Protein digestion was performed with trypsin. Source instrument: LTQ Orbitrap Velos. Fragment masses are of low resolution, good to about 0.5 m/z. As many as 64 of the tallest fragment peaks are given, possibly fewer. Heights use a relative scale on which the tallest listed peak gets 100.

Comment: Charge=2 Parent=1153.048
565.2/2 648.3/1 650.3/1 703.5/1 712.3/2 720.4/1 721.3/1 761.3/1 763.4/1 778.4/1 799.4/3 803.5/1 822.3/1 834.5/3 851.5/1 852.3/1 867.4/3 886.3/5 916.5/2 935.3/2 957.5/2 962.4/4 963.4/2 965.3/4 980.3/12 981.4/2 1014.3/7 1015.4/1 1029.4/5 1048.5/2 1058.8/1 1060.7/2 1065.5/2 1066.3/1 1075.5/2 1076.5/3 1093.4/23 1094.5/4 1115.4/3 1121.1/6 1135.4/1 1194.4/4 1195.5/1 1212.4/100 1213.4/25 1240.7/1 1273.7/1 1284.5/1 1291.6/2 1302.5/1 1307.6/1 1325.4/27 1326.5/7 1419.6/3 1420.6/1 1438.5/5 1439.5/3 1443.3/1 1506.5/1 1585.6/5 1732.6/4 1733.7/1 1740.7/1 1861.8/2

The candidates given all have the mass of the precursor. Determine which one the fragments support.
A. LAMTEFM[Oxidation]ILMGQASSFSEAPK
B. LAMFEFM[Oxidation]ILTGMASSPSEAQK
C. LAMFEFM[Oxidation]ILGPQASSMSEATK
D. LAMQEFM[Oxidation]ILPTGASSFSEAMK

Which one? D, LAMQEFM[Oxidation]ILPTGASSFSEAMK.

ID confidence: 0.98
Matched peaks:
799.4 → y7
867.4 → b7
886.3 → y8
957.5 → y9
962.4 → b8-H2O
980.3 → b8
981.4 → b8 isotope
1014.3 → y10
1015.4 → y10 isotope
1065.5 → a9
1076.5 → b9-NH3
1093.4 → b9
1094.5 → b9 isotope
1115.4 → y11
1194.4 → y12-H2O
1212.4 → y12
1213.4 → y12 isotope
1291.6 → b11
1325.4 → y13
1326.5 → y13 isotope
1419.6 → b13
1438.5 → y14
1439.5 → y14 isotope
1585.6 → y15
1732.6 → y16
1733.7 → y16 isotope
1740.7 → b16